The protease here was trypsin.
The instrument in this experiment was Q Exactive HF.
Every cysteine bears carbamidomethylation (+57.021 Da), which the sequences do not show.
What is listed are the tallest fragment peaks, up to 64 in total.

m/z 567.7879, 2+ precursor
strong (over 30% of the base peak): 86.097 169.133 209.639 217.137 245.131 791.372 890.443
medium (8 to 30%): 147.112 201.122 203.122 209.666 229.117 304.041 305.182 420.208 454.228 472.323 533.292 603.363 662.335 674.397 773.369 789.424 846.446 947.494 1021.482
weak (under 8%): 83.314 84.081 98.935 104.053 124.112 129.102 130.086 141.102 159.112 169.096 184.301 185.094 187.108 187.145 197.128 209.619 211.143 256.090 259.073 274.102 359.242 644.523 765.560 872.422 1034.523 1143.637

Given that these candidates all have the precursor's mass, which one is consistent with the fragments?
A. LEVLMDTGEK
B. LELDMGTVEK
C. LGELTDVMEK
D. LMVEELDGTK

Select D (LMVEELDGTK). b and y ions matched: 2 for A, 3 for B, 2 for C and 9 for D.

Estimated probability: 99%
Peaks accounted for: a2 = 217.137; y8 = 890.443; imm(L/I) = 86.097; b2 = 245.131; y7 = 791.372; y3 = 305.182; y6 = 662.335; y9 = 1021.482; y4 = 420.208; y5 = 533.292; VE internal = 229.117; VE-CO internal = 201.122; y7-H2O = 773.369; y1 = 147.112; imm(M) = 104.053; DGT-H2O internal = 256.090; DGT internal = 274.102; y1-H2O = 129.102; y1-NH3 = 130.086; imm(K-NH3) = 84.081